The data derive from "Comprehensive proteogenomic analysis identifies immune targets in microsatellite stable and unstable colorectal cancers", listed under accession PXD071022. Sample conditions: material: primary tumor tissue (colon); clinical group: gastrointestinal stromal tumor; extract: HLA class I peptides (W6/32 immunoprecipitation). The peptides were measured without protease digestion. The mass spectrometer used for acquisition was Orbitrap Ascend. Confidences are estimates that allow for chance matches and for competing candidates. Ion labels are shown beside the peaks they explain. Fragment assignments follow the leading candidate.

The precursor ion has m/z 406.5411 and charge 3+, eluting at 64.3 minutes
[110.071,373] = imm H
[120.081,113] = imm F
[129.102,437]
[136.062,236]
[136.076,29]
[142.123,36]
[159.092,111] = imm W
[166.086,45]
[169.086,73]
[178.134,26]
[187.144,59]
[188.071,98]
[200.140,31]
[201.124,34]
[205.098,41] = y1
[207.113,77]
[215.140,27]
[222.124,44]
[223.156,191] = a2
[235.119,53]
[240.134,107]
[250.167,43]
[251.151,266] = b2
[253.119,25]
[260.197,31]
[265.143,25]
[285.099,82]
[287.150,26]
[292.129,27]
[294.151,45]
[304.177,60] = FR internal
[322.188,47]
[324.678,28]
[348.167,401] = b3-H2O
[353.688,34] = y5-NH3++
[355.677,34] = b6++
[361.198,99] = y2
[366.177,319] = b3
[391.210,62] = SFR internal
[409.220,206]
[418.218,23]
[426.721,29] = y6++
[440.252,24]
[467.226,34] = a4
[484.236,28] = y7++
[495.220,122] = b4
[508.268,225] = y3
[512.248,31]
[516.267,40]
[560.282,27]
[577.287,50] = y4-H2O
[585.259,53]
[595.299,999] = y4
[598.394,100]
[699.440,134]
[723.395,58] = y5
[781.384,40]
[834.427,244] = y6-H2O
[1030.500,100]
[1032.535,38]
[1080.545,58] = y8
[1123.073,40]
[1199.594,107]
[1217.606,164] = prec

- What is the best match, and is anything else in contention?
  1. HLDEKSFRW (prob. 0.99)

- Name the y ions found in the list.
  y1, y2, y3, y4, y5, y6, y7 and y8.

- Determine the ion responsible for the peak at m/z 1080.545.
  The signal at m/z 1080.545 corresponds to y8, namely the last 8 residues (LDEKSFRW), charge 1+.

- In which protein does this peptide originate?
  Transaldolase (TALDO1, P37837), residues 288 to 296.